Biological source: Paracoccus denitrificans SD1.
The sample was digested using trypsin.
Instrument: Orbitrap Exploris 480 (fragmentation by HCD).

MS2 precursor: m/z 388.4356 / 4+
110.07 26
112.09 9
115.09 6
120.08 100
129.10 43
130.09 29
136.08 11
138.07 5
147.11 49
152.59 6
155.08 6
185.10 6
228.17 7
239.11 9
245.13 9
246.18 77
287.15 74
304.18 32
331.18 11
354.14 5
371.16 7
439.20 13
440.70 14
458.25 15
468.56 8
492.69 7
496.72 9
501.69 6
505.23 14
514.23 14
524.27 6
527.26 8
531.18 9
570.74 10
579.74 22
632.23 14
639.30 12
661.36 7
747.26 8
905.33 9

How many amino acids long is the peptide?
13 residues.

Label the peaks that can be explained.
147.11 [y1 +K], 246.18 [y2 +V], 524.27 [y4 +YD], 639.30 [y5 +D], 439.20 [y7++ +TH], 496.72 [y8++ +D], 468.56 [y12+++], 304.18 [b2 +FR], 152.59 [b2++], 458.25 [b4 +PG], 514.23 [b9++], 129.10 [y1-H2O], 130.09 [y1-NH3], 228.17 [y2-H2O], 287.15 [b2-NH3], 505.23 [b9-H2O++], 155.08 [PG internal], 239.11 [TH internal], 354.14 [DTH internal], 371.16 [PGTD internal], 531.18 [HDYD internal], 110.07 [immonium H], 112.09 [immonium R-NH3], 120.08 [immonium F], 136.08 [immonium Y]

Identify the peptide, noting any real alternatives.
1) FRPGTDTHDYDVK (very strong)

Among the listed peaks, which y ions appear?
y1, y2, y4, y5, y7, y8 and y12.